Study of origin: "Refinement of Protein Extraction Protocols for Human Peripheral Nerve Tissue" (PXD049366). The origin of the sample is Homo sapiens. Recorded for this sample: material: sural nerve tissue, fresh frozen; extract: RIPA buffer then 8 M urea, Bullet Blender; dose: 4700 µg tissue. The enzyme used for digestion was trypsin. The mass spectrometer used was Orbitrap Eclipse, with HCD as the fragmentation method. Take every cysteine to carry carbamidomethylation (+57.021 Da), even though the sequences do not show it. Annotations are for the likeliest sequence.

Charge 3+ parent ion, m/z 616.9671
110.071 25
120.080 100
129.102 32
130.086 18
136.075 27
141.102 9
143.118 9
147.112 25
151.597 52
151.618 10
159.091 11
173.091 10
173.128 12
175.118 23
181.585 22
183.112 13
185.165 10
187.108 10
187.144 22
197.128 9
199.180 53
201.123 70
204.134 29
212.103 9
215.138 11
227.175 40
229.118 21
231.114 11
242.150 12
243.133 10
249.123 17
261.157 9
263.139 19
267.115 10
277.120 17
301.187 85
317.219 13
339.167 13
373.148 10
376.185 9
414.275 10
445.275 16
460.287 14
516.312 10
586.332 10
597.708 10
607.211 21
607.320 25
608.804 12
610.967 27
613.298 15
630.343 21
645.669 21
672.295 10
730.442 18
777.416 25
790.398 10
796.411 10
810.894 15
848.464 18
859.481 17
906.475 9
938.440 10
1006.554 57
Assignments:
147.112	y1
204.134	y2
301.187	y3
414.275	y4
630.343	y6
777.416	y7
810.894	y16++
229.118	b2
672.295	b7
129.102	y1-H2O
130.086	y1-NH3
187.108	y2-NH3
608.804	y12-H2O++
201.123	a2
610.967	precursor-H2O+++
120.080	immonium F
Top candidate: DLEEAGGLGTEFSELPGK
How sure: 90%
Other possibilities: none found
Calculated monoisotopic mass: 1847.8789 Da | Error: +0.3 ppm | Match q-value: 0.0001 | Source protein: Nestin (NES, P48681) | Species: Homo sapiens | Order taken from the database: D1-L2, E3-G7, L8-E11, S13-E14